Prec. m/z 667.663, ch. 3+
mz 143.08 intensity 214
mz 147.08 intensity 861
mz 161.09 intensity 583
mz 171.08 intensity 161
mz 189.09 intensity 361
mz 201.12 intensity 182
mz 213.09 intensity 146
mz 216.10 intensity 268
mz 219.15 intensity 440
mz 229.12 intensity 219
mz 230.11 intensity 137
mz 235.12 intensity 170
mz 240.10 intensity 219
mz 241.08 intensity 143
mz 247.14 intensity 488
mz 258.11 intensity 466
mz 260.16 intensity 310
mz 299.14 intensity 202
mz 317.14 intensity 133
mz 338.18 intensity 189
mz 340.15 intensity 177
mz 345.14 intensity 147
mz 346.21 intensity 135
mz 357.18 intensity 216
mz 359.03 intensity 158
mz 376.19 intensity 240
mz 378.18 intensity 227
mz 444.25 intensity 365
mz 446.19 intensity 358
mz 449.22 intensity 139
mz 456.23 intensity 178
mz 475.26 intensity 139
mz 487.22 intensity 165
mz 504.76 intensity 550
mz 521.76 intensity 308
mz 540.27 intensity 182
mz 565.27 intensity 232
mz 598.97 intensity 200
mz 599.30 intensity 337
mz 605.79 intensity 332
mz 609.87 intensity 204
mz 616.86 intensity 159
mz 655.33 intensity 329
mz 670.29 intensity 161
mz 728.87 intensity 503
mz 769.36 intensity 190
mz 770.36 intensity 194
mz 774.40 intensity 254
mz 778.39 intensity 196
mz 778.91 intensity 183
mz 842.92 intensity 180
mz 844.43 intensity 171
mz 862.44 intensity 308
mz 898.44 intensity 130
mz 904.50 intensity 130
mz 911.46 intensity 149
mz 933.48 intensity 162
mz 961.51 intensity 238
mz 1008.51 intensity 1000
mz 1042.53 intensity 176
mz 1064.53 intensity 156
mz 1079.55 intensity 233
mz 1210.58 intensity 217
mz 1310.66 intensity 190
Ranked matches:
- TSQEVFVMAPHSKDPSIQ (confidence 0.99)
Intensity explained: 74% | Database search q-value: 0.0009 | Protein match: Vitellogenin (NEMVEDRAFT_v1g205229, A7S177) | Protein positions: 1014-1031 | Organism: Nematostella vectensis | Observed mass: 1999.967 Da | Specificity: one end was not made by the enzyme
Annotation:
* 147.08 = y1
* 161.09 = a2
* 171.08 = b2-18
* 189.09 = b2
* 201.12 = internal SI
* 213.09 = internal DP
* 216.10 = internal SQ
* 219.15 = internal VF-28
* 229.12 = internal EV
* 230.11 = internal QE-28
* 235.12 = internal PH
* 240.10 = internal QE-18
* 247.14 = internal VF
* 258.11 = internal QE
* 260.16 = y2
* 299.14 = b3-18
* 317.14 = b3
* 345.14 = internal SQE
* 346.21 = internal VFV
* 357.18 = internal QEV
* 376.19 = internal EVF
* 378.18 = internal FVM
* 444.25 = y4
* 446.19 = b4
* 449.22 = internal FVMA
* 456.23 = y8^2
* 475.26 = internal EVFV
* 504.76 = y9^2
* 540.27 = y10^2
* 565.27 = internal PHSKD
* 605.79 = y11^2
* 655.33 = y12^2
* 728.87 = y13^2
* 770.36 = b14-18^2
* 774.40 = y7
* 778.39 = y14^2
* 842.92 = y15^2
* 898.44 = y16-17^2
* 911.46 = y8
* 1008.51 = y9
* 1079.55 = y10
* 1210.58 = y11

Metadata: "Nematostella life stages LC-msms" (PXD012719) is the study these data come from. This one is from Nematostella vectensis. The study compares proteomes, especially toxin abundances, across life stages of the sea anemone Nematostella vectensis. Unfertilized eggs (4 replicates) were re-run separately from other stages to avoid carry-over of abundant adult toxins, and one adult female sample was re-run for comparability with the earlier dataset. Digested with trypsin. Peptides were fragmented with HCD and the spectra were recorded on Q Exactive.